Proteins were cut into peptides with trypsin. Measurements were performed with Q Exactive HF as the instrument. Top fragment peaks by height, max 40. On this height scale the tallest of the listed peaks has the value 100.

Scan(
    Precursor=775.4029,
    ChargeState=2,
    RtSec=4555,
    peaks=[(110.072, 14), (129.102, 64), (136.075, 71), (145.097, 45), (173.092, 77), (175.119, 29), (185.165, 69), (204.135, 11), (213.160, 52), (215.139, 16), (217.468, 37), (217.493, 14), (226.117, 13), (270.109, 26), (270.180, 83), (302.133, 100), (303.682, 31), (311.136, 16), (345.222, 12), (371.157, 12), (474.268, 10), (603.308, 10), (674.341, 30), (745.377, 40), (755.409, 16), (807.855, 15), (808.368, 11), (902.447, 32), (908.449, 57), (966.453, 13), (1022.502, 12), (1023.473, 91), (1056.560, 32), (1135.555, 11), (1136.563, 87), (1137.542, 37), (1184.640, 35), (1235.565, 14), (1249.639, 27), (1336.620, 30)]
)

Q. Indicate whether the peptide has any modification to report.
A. No, none to report.

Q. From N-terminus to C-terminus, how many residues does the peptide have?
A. The peptide has 14 residues.

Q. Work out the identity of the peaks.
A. 175.119 -> y1+; 345.222 -> y3+; 474.268 -> y4+; 603.308 -> y5+; 674.341 -> y6+; 745.377 -> y7+; 908.449 -> y8+; 1022.502 -> y9+; 1135.555 -> y10+; 173.092 -> b2+; 302.133 -> b3+; 145.097 -> a2+; 136.075 -> imm Y

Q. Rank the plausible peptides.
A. TAEIINYAAEEGLR, probability 0.90

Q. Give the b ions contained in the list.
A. b2 and b3.

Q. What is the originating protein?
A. NADP-dependent glyceraldehyde-3-phosphate dehydrogenase (gapN, Q59931), residues 104 to 117.